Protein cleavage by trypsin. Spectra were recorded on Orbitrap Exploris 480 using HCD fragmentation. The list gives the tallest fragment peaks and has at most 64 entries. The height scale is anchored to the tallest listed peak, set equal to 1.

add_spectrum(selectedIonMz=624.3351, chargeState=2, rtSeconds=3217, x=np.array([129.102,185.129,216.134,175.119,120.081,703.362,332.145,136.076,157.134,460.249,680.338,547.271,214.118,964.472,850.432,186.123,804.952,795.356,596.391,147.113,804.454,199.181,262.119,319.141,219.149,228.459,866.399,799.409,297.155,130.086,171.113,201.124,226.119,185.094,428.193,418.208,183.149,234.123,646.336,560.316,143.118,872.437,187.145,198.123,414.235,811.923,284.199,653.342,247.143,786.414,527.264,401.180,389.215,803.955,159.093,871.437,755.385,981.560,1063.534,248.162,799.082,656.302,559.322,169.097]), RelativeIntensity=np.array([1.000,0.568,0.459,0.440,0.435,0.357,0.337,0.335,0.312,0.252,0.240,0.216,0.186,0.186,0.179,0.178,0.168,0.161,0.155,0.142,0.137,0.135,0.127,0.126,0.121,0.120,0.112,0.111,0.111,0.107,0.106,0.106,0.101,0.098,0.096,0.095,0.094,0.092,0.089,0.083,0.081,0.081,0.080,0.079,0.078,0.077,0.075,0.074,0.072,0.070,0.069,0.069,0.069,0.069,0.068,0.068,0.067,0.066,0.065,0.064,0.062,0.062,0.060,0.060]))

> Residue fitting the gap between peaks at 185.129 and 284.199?
Observed 99.070, residue mass 99.068, matched to valine (V).

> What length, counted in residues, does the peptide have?
The peptide is 12 residues long.

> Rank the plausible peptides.
LAVNFGVSKPSE
How sure: 99%

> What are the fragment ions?
- 332.145: y3
- 547.271: y5
- 646.336: y6
- 703.362: y7
- 850.432: y8
- 964.472: y9
- 1063.534: y10
- 185.129: b2
- 284.199: b3
- 157.134: a2
- 319.141: NFG internal
- 418.208: VNFG internal
- 120.081: immonium F
Likely interfering peptide: SKPGAAMVEMADGYAVDR, charge 3, m/z 623.29; its peaks: y1 175.119, b2 216.134, y3 389.215, y4 460.249, y6 680.338, y8 866.399, b9 871.437